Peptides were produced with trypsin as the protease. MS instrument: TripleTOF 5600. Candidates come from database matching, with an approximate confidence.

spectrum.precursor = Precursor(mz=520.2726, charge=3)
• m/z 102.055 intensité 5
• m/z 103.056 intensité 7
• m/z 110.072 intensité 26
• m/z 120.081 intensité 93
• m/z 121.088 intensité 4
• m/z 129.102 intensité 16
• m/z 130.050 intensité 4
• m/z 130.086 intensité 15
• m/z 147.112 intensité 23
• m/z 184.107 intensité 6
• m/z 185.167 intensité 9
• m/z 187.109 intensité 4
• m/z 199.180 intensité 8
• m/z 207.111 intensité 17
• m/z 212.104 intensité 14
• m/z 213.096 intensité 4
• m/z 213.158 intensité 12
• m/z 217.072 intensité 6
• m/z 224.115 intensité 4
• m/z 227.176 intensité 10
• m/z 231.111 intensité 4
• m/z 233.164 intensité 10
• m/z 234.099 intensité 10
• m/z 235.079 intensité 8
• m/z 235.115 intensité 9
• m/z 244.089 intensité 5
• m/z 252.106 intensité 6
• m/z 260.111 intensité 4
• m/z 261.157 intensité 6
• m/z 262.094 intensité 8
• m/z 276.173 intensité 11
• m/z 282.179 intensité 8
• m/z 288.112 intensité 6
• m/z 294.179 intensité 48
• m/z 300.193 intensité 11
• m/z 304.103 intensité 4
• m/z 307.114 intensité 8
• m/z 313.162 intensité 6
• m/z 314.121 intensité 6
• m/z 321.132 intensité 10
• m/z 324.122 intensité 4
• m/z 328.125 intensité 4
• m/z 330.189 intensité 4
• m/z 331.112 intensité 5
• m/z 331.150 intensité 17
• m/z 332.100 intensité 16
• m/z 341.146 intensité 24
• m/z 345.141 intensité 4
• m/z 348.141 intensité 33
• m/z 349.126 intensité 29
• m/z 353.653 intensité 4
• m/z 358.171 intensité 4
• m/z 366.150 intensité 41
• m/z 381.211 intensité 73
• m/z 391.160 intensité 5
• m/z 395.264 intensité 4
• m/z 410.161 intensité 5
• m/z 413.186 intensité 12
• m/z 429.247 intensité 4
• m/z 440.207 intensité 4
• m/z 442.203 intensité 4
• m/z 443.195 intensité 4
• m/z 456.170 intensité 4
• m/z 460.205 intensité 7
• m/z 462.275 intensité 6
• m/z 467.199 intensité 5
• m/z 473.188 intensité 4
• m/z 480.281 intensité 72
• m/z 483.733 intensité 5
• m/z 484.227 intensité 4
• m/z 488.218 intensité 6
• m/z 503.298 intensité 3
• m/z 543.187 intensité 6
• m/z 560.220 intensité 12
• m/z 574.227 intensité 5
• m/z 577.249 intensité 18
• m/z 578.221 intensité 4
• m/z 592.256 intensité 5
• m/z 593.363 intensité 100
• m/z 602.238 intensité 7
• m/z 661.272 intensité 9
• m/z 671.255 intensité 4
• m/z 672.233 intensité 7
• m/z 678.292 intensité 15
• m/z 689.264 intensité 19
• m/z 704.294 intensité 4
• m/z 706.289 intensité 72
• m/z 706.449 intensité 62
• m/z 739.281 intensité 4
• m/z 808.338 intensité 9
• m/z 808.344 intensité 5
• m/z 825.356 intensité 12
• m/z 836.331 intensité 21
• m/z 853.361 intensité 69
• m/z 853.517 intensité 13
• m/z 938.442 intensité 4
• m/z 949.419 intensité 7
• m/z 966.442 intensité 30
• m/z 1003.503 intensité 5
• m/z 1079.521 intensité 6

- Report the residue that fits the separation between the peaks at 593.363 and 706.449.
  The residue mass of leucine or isoleucine (L/I) is 113.084, which matches the gap of 113.086.

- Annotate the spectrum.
  102.055 (immonium E), 110.072 (immonium H), 120.081 (immonium F), 129.102 (y1-H2O), 130.086 (y1-NH3), 147.112 (y1), 184.107 (internal-PN-CO), 187.109 (internal-VS), 199.180 (internal-LL-CO), 212.104 (internal-PN), 213.158 (internal-LV), 224.115 (internal-NH-CO), 227.176 (internal-LL), 233.164 (internal-FL-CO), 252.106 (internal-NH), 261.157 (internal-FL), 276.173 (y2-H2O), 282.179 (internal-LVS-H2O), 294.179 (y2), 300.193 (internal-LVS), 341.146 (internal-PNE), 345.141 (b6-NH3 2+), 348.141 (b3-H2O), 349.126 (b3-NH3), 353.653 (b6 2+), 366.150 (b3), 381.211 (y3), 391.160 (internal-NEF), 462.275 (y4-H2O), 480.281 (y4), 483.733 (b8 2+), 560.220 (b5-NH3), 577.249 (b5), 593.363 (y5), 678.292 (a6), 689.264 (b6-NH3), 706.289 (b6), 706.449 (y6), 836.331 (b7-NH3), 853.361 (b7), 853.517 (y7), 938.442 (a8), 949.419 (b8-NH3), 966.442 (b8), 1079.521 (b9)

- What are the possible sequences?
  1) NNHPNEFLLVSFK (firm, 99%)

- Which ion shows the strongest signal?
  mz=593.363; ion=y5; description=the last 5 residues (LVSFK), charge 1+